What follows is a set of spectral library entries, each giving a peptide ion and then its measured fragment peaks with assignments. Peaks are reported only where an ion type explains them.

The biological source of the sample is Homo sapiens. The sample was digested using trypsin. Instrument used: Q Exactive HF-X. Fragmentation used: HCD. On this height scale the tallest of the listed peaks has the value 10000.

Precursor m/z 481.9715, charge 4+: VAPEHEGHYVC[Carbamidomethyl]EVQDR
102.055   1873 immonium E
110.071   6571 immonium H
133.043   2853 immonium C(cam)
136.075   8331 immonium Y
143.118   10000 a2
171.113   3907 b2
175.119   7241 y1
290.146   2312 y2
401.173   1837 y3-NH3
418.204   7609 y3
510.221   1806 y12³⁺
517.274   1842 y4
585.598   1922 y14³⁺
585.927   2640 y14³⁺ iso1
687.287   2864 y11-H2O²⁺
720.333   2396 b7
764.832   2598 y12²⁺
806.342   8433 y6
905.413   1913 y7
Match probability: 99%

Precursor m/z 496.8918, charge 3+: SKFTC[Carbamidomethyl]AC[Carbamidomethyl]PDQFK
120.081   3213 immonium F
129.102   10000 y1-H2O
130.086   1692 y1-NH3
133.043   6426 immonium C(cam)
147.112   3794 y1
216.134   1672 b2
317.662   1396 y5²⁺
341.144   2351 int PDQ
348.165   894 b6²⁺
404.228   1025 y3-H2O
405.217   1780 y3-NH3
422.239   1560 y3
488.216   1307 int PDQF
537.265   1746 y4
624.274   1223 b5
634.318   9258 y5
695.315   1364 b6
794.347   1109 y6
Match probability: 99%